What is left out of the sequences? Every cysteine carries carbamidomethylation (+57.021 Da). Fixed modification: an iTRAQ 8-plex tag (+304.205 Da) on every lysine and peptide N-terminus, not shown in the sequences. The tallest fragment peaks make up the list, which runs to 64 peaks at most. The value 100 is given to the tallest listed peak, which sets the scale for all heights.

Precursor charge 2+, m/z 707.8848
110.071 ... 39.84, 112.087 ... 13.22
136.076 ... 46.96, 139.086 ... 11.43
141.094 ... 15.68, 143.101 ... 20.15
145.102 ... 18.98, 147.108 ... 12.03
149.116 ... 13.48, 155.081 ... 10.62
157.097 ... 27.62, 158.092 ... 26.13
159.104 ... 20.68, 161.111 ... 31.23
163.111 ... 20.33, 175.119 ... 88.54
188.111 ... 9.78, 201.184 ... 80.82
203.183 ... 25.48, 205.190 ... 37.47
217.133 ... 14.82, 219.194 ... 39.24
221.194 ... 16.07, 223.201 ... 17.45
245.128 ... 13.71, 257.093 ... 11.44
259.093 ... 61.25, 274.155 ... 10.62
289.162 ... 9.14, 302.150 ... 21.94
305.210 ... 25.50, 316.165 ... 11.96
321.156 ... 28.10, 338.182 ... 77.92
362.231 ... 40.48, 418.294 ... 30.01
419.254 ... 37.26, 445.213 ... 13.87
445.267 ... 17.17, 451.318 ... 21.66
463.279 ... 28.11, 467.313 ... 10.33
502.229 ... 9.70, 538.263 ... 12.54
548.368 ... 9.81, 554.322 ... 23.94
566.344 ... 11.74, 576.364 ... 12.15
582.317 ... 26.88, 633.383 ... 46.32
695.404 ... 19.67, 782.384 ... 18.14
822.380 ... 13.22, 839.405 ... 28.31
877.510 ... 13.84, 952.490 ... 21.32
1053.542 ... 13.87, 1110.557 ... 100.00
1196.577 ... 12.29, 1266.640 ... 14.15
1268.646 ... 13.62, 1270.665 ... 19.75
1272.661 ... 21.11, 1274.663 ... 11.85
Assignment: GTLGPFAEYR - high, 99%
Calculated monoisotopic mass: 1413.7559 Da
Mass error: -0.6 ppm
Matched intensity: 38%
Backbone bonds with an ion: 7 of 9
Taxon: Phaeodactylum tricornutum
Observed mass: 1413.755 Da
Assigned peaks:
175.119,y1
338.182,y2
136.076,imm Y
633.383,b4
362.231,b1
839.405,y7
463.279,b2
321.156,y2-NH3
158.092,y1-NH3
305.210,intact tag
302.150,internal GPF
952.490,y8
782.384,y6
445.267,b2-H2O
1053.542,y9
877.510,b6
112.087,imm R-NH3
822.380,y7-NH3
538.263,y4
576.364,b3
316.165,internal PFA
548.368,a3

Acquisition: Source species: Phaeodactylum tricornutum. Trypsin digestion, iTRAQ 8-plex labelling, fractionation, IMAC phosphopeptide enrichment for phospho runs, LC-MS/MS on LTQ Orbitrap Velos or Velos Pro. Sample conditions: material: cells. Digestion was done with trypsin. Data acquired on LTQ Orbitrap Velos.